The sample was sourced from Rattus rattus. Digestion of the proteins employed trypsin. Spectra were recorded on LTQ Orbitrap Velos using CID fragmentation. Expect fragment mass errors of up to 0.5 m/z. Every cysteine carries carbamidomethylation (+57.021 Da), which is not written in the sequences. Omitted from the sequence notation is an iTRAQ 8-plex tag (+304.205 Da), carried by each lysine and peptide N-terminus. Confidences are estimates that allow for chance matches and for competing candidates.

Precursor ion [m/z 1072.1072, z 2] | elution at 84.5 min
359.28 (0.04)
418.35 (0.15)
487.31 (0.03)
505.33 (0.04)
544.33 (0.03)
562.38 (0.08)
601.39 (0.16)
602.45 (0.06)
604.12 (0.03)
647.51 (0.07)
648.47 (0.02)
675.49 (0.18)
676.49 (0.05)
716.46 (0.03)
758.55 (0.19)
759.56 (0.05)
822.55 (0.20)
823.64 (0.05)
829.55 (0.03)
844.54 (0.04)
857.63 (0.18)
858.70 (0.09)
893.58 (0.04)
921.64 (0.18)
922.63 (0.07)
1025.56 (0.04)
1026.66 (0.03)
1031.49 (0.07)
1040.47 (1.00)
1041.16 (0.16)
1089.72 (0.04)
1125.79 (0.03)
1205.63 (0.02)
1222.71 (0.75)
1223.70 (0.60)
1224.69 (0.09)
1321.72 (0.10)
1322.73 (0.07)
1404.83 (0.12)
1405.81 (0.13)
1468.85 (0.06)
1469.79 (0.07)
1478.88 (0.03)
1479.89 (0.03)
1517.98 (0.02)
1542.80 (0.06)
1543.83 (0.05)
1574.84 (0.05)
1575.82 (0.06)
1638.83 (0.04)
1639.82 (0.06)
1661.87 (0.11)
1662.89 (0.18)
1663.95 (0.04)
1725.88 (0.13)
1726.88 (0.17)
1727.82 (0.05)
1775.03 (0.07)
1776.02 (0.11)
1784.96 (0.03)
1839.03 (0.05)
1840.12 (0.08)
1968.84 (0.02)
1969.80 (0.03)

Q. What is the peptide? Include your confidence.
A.
  LSGIM(+15.99)VPAPIQDLEALR: 99%

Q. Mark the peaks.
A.
1222.71 → y(11)
1223.70 → y(11) iso1
822.55 → b(5)
921.64 → b(6)
675.49 → b(4)
1726.88 → y(16) iso1
601.39 → y(5)
418.35 → b(1)
1725.88 → y(16)
1321.72 → y(12)
562.38 → b(3)
922.63 → b(6) iso1
1322.73 → y(12) iso1
647.51 → a(4)
1542.80 → b(12)
602.45 → y(5) iso1
1468.85 → y(13)
1839.03 → b(15)-NH3
1543.83 → b(12) iso1
823.64 → b(5) iso1
676.49 → b(4) iso1
893.58 → a(6)
505.33 → b(2)
1089.72 → b(8)
359.28 → y(3)
844.54 → y(7)
544.33 → b(3)-H2O
1125.79 → y(10)
487.31 → b(2)-H2O
1784.96 → b(14)
716.46 → y(6)
1205.63 → y(11)-NH3

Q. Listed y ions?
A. y3, y5, y6, y7, y10, y11, y12, y13 and y16.